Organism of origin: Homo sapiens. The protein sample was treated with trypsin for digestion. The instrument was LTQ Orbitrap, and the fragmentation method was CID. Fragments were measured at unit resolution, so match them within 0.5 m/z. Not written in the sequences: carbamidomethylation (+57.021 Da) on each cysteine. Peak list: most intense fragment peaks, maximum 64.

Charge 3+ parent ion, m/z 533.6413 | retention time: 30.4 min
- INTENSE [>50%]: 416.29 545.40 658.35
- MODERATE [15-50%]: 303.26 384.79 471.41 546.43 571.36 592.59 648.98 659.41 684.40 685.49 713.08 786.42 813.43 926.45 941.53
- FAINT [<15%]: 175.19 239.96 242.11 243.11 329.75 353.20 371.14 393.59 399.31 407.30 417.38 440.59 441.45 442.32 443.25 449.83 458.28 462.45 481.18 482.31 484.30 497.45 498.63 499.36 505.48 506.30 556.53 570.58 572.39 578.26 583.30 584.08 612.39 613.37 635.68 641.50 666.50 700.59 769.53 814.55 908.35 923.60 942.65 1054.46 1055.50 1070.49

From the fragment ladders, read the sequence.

The uncharged mass of the precursor at m/z 533.6413 (3+) is 1597.902 Da.

y ladder from the C-terminus, baseline water + proton = 19.018:
y1 175.19: +156.17 = R
y2 303.26: +128.07 = K/Q
y3 416.29: +113.03 = L/I
y4 545.40: +129.11 = E
y5 658.35: +112.95 = L/I
y6 786.42: +128.07 = K/Q
MH+ - last y ion: 812.49 = a gap, left open

The b ladder begins at 1.007 (a proton) and is read from the N-terminus:
b2 242.11: +241.10 = possibly K/Q + L/I
b4 442.32: +200.21 = possibly A + E, or L/I + S, or T + V
b5 571.36: +129.04 = E
b6 684.40: +113.04 = L/I
b7 813.43: +129.03 = E
b8 941.53: +128.10 = K/Q

Result: <gap 241.10><gap 200.21>ELE(K/Q)LEL(K/Q)R, incomplete where a mass is shown. L is written for L/I.

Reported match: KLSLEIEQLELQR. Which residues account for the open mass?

241.10 Da is KL, whose residues add up to 241.179.
200.21 Da is SL, whose residues add up to 200.116.
Peptide mass: 1597.904 Da (calculated).

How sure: confident
Assigned peaks: [(175.19, "y1+"), (242.11, "b2+"), (303.26, "y2+"), (329.75, "y5++"), (384.79, "y6-H2O++"), (393.59, "y6++"), (407.30, "b7++"), (416.29, "y3+"), (417.38, "y3+ isotope"), (442.32, "b4+"), (458.28, "y7++"), (462.45, "b8-H2O++"), (471.41, "b8++"), (545.40, "y4+"), (546.43, "y4+ isotope"), (571.36, "b5+"), (572.39, "b5+ isotope"), (583.30, "b10-H2O++"), (592.59, "b10++"), (635.68, "y10++"), (648.98, "b11++"), (658.35, "y5+"), (659.41, "y5+ isotope"), (666.50, "b6-H2O+"), (684.40, "b6+"), (685.49, "b6+ isotope"), (713.08, "b12++"), (786.42, "y6+"), (813.43, "b7+"), (814.55, "b7+ isotope"), (923.60, "b8-H2O+"), (941.53, "b8+"), (942.65, "b8+ isotope")]